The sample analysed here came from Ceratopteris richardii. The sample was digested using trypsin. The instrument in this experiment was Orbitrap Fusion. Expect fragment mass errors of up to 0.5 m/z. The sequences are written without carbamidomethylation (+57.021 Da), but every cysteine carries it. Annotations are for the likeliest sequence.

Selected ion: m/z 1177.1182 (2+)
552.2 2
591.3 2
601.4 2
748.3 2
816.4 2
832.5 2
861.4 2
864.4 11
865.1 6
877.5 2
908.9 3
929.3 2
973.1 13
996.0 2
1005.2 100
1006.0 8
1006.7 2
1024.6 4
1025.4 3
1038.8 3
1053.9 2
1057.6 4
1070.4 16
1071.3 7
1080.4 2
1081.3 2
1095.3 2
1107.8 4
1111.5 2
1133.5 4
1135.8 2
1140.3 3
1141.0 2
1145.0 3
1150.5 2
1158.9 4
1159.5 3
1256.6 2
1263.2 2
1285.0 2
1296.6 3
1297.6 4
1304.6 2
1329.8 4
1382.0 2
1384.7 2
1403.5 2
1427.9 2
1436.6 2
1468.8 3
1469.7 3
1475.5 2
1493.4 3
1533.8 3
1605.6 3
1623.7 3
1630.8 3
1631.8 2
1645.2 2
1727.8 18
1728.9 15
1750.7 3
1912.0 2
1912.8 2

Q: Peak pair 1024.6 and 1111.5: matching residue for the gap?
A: It works out to 86.9, which fits serine (S) (residue mass 87.0).

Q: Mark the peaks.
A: y5 601.4; y6 748.3; y7 861.4; y9 1057.6; y12 1329.8; y14 1533.8; y15 1630.8; y16 1727.8; y16 2+ 864.4; y18 1912.0; y19 2+ 1005.2; y20 2+ 1070.4; b10 1024.6; b11 1111.5; b13 1296.6; y15 isotope 1631.8; y16 isotope 1728.9; y18 isotope 1912.8

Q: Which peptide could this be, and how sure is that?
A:
- VNMPPSPPGFSANPVIM[+15.9949]LLDLK (0.99)